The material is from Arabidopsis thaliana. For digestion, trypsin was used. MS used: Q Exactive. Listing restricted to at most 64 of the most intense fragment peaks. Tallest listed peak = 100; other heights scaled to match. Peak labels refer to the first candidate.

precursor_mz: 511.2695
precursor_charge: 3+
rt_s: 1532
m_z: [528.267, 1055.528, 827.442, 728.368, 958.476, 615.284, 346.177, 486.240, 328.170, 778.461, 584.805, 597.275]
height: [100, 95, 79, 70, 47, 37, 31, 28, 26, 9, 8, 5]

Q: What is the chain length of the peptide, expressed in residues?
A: It contains 13 residues.

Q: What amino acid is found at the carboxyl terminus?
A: Residue: arginine (R).

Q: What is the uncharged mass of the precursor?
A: Computed: 1530.787 Da. Method: (m/z − 1.00728) × 3.

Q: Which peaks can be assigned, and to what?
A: [(486.240, "y4"), (615.284, "y5 +E"), (728.368, "y6 +I"), (827.442, "y7 +V"), (958.476, "y8 +M"), (1055.528, "y9 +P"), (528.267, "y9++"), (584.805, "y10++ +I"), (597.275, "y5-H2O"), (346.177, "b3-H2O"), (328.170, "int(PMV)")]

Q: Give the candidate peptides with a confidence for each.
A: YSLIPMVIEHSSR
Certainty: 99%
Lower-ranked matches: -

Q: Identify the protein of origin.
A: ATP-dependent Clp protease proteolytic subunit 2, mitochondrial (CLPP2, Q9FN42), residues 30 to 42 (not unique: other genes encoding it, 1).

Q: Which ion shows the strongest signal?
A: The signal at m/z 528.267 corresponds to y9++, namely the last 9 residues (PMVIEHSSR), charge 2+.

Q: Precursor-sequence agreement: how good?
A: The calculated m/z is 511.2694, so the error is +0.1 ppm.